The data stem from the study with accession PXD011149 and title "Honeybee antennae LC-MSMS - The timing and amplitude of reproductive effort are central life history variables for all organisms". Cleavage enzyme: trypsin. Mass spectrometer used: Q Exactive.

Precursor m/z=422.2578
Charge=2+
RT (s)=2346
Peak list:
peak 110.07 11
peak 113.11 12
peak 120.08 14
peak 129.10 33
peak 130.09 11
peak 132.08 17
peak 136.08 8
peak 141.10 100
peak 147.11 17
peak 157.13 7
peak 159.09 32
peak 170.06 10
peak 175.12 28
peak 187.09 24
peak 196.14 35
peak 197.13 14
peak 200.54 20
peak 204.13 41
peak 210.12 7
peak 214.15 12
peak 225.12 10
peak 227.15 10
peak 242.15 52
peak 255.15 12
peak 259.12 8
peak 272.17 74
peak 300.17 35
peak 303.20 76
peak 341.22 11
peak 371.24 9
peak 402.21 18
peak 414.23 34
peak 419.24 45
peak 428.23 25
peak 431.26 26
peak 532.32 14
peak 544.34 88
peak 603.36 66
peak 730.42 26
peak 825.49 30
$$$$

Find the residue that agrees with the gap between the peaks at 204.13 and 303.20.
The spacing comes out at 99.07. That corresponds to valine (V), residue mass 99.07.

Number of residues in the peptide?
7 residues.

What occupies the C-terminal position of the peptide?
Lysine, symbol K.

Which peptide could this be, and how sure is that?
LWIQVGK (99%)

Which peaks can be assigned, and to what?
y1+	147.11
y2+	204.13
y3+	303.20
y4+	431.26
y5+	544.34
y6+	730.42
b2+	300.17
y1-H2O+	129.10
y1-NH3+	130.09
y4-NH3+	414.23
a2+	272.17
internal IQ-CO	214.15
internal IQ	242.15
internal IQV	341.22
internal WIQ	428.23
imm W	159.09

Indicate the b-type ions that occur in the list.
b2.